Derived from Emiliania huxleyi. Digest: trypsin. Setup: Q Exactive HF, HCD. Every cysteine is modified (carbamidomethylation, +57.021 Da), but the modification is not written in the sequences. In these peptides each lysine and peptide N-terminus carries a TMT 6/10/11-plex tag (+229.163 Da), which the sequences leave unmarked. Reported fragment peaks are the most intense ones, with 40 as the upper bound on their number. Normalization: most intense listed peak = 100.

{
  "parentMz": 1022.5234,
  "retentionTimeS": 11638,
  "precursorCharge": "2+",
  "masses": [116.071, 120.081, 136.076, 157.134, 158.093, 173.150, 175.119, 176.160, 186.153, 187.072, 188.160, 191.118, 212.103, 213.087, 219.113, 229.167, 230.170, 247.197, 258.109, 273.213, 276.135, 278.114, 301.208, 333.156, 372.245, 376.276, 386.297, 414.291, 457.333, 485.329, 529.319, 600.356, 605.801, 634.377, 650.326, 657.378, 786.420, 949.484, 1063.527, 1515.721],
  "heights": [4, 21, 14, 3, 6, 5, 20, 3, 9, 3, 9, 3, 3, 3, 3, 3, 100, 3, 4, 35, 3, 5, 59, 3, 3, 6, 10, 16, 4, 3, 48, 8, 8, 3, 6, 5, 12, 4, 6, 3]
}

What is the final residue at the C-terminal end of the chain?
Arginine (R)

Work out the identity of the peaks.
175.12 = y1; 650.33 = y5; 1515.72 = y13; 301.21 = b1; 414.29 = b2; 529.32 = b3; 600.36 = b4; 657.38 = b5; 786.42 = b6; 949.48 = b7; 1063.53 = b8; 158.09 = y1-NH3; 273.21 = a1; 386.30 = a2; 187.07 = internal-DA; 191.12 = internal-FA-CO; 219.11 = internal-FA; 258.11 = internal-QE; 276.14 = internal-FQ; 278.11 = internal-YN; 333.16 = internal-NFA; 120.08 = F immonium; 136.08 = Y immonium; 230.17 = intact tag

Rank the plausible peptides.
1) AIDAGEYNFAIAFQER (99%)

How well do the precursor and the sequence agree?
Theoretical m/z 1022.5205; mass error +2.8 ppm.

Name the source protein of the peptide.
Geranylgeranyl diphosphate reductase, chloroplastic (EMIHUDRAFT_432259, R1C779), residues 199 to 214; number of other genes with the same peptide: 1.

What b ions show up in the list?
b1, b2, b3, b4, b5, b6, b7 and b8.

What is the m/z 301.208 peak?
m/z 301.208 = b1; the first residue (A), charge 1+.